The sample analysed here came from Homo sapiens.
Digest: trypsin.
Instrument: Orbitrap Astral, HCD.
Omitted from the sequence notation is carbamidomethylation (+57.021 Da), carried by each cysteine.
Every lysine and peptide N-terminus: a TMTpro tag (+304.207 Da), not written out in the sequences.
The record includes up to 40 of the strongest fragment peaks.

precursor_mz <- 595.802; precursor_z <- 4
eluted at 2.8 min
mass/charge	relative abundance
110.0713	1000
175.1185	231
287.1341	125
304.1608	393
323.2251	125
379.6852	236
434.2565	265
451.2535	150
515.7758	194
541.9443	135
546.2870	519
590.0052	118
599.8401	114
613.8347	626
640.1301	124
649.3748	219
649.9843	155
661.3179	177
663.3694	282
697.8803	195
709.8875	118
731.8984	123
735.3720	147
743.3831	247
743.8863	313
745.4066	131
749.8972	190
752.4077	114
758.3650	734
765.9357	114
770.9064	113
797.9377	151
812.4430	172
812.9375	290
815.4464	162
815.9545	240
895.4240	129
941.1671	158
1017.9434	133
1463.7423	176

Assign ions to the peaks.
110.0713: immonium H
175.1185: y1+
287.1341: y2-NH3+
304.1608: y2+
379.6852: y6++
434.2565: b1+
451.2535: b5++
515.7758: b6++
546.2870: y4+
613.8347: b8++
661.3179: y5+
663.3694: b9++
743.3831: b10++
743.8863: b10++ 13C
745.4066: b4+
758.3650: y6+
895.4240: y7+

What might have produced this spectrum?
EPVDREPVVCHPDLEER, probability 0.99